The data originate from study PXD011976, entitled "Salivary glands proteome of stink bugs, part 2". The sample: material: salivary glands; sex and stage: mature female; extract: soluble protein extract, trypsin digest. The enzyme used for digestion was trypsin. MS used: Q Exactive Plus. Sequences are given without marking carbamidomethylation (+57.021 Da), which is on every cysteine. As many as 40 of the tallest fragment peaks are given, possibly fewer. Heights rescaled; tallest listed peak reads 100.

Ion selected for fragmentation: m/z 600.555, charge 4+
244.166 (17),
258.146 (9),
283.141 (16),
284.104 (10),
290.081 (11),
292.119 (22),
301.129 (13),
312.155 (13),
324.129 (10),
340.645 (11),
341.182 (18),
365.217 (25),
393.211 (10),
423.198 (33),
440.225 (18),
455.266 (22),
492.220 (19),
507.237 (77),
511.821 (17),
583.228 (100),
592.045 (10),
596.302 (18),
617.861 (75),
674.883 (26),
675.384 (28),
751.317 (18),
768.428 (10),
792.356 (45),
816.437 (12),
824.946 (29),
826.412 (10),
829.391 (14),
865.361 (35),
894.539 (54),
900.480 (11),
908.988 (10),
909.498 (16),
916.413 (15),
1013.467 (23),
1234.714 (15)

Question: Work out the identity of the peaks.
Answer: 244.166: y2 +PK, 894.539: y8, 511.821: y9++ +K, 1234.714: y11 +PD, 617.861: y11++, 674.883: y12++ +N, 824.946: y14++ +NW, 908.988: y16++ +PA, 324.129: b3 +HGE, 423.198: b4 +V, 583.228: b5 +C, 292.119: b5++, 340.645: b6++ +P, 751.317: b7 +A, 865.361: b8 +N, 341.182: y3-NH3, 816.437: y14-NH3++, 900.480: y16-NH3++, 596.302: precursor-NH3++++, 283.141: PAN internal, 301.129: NW internal, 675.384: y12++ isotope, 909.498: y16++ isotope

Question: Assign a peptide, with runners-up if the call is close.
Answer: HGEVCPANWNPDKPTIKPNPK [firm]

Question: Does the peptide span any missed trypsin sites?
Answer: No, none.

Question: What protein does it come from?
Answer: thioredoxin-dependent peroxiredoxin (NEZAVI_LOCUS12815, A0A9P0MUX7), residues 211 to 231.

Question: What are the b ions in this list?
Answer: b3, b4, b5, b6, b7 and b8.